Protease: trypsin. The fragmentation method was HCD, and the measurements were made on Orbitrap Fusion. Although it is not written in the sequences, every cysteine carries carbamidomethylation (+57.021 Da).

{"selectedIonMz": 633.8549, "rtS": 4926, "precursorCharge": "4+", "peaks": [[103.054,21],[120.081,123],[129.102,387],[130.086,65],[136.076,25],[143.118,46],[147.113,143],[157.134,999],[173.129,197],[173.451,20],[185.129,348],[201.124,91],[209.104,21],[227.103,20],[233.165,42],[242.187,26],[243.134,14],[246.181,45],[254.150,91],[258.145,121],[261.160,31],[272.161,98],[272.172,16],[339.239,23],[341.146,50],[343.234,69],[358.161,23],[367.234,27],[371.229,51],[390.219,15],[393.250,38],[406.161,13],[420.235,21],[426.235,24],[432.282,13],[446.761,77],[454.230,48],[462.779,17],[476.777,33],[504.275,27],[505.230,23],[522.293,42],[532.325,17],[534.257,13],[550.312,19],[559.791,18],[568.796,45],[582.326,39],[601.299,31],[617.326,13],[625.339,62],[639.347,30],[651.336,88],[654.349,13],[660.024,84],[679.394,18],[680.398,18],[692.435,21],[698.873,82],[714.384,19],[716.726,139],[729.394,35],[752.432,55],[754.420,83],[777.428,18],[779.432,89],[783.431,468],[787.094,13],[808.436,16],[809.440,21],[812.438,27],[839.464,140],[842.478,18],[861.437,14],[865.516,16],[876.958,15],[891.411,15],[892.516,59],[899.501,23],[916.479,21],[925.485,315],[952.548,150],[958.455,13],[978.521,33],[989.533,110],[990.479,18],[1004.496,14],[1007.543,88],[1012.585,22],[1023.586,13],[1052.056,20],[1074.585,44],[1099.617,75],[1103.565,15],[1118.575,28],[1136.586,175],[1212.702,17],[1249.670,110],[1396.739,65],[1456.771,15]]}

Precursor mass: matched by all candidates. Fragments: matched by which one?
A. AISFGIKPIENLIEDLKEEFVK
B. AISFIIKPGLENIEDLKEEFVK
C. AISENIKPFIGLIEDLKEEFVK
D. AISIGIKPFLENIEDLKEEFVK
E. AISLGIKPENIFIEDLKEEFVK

Choose E, AISLGIKPENIFIEDLKEEFVK. b and y ions matched: 19 for A, 19 for B, 19 for C, 26 for D and 30 for E.

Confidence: 99%
Annotation: {"y1": 147.113, "y2": 246.181, "y3": 393.250, "y4": 522.293, "y5": 651.336, "y6": 779.432, "y6^2": 390.219, "y7": 892.516, "y7^2": 446.761, "y8": 1007.543, "y8^2": 504.275, "y9": 1136.586, "y9^2": 568.796, "y10": 1249.670, "y10^2": 625.339, "y11": 1396.739, "y11^2": 698.873, "y13^2": 812.438, "y14^2": 876.958, "y15^2": 925.485, "y15^3": 617.326, "y16^2": 989.533, "y16^3": 660.024, "y18^2": 1074.585, "y18^3": 716.726, "y19^3": 754.420, "y20^3": 783.431, "b2": 185.129, "b3": 272.161, "b10": 1023.586, "y1-18": 129.102, "y1-17": 130.086, "y9-18": 1118.575, "y9-18^2": 559.791, "y15-18^2": 916.479, "b3-18": 254.150, "b4-18": 367.234, "a2": 157.134, "int(IS-28)": 173.129, "int(IS)": 201.124, "int(PE)": 227.103, "int(IF-28)": 233.165, "int(IK)": 242.187, "int(IE)": 243.134, "int(KE)": 258.145, "int(IF)": 261.160, "int(IKP)": 339.239, "int(PEN)": 341.146, "int(IED)": 358.161, "int(LKE)": 371.229, "int(EEF)": 406.161, "int(PENI)": 454.230, "int(FIED)": 505.230, "int(KEEF)": 534.257, "int(PENIF)": 601.299, "int(PENIFI)": 714.384, "Imm-F": 120.081}